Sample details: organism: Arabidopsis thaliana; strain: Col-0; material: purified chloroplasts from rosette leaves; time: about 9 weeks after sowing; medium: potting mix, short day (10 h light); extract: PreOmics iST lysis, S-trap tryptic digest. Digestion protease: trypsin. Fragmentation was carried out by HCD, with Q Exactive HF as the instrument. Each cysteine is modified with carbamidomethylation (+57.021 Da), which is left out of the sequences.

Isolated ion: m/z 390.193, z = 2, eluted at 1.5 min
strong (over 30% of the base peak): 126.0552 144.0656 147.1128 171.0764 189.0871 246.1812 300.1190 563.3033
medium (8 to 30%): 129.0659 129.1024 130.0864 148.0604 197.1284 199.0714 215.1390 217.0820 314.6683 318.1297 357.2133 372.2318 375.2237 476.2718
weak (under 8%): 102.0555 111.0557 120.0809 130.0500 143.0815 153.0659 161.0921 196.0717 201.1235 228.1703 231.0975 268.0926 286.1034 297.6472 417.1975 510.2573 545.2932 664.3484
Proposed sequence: DTSTEVK
Probability correct: 0.99
Intensity explained: 65%; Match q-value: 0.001; Order not fixed by the main ion series: none
Assignments: 189.0871 -> a2; 563.3033 -> y5; 246.1812 -> y2; 147.1128 -> y1; 300.1190 -> internal STE-H2O; 129.1024 -> y1-H2O; 476.2718 -> y4; 318.1297 -> internal STE; 130.0864 -> y1-NH3; 199.0714 -> b2-H2O; 217.0820 -> b2; 357.2133 -> y3-H2O; 375.2237 -> y3; 231.0975 -> internal TE; 228.1703 -> y2-H2O; 545.2932 -> y5-H2O; 417.1975 -> internal STEV; 102.0555 -> immonium E; 286.1034 -> b3-H2O; 664.3484 -> y6